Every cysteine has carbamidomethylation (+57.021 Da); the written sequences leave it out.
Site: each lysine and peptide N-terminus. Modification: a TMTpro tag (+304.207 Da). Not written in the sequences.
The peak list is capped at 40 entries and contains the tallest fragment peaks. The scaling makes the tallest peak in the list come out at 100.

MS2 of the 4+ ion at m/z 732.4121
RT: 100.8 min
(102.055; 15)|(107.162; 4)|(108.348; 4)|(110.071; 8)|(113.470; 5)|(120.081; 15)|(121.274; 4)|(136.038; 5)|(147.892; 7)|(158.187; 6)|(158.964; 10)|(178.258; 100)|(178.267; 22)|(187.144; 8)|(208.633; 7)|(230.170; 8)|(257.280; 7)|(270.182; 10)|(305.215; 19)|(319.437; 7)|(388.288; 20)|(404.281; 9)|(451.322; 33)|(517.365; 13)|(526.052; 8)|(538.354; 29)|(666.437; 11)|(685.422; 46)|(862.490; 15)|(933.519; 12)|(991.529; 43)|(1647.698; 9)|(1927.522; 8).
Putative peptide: VLSEEEIDDNFKTLFSK [confident]
Modifications: only the fixed ones
Chemical formula: C114[13C]21H215N23[15N]6O41
Calculated mass: 2925.6157 Da
Precursor mass error: +1.2 ppm
Share of listed intensity explained: 47%
Backbone bonds with an ion: 8 of 16
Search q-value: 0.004
Precursor neutral mass: 2925.619 Da
Order not fixed by the main ion series: S3-E5, I7-F11, K12-L14
Peak assignments: y(1) (451.322), y(2) (538.354), y(3) (685.422), y(6)++ (666.437), b(1) (404.281), b(2) (517.365), b(5) (862.490), b(6) (991.529), imm E (102.055), imm F (120.081), tag ion (305.215)

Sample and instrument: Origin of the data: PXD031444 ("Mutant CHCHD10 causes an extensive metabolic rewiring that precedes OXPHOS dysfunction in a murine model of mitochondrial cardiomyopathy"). Material from Mus musculus was analysed. Experimental condition: material: heart. Protease: trypsin. The measurements used Orbitrap Fusion Lumos as the mass spectrometer and HCD for fragmentation.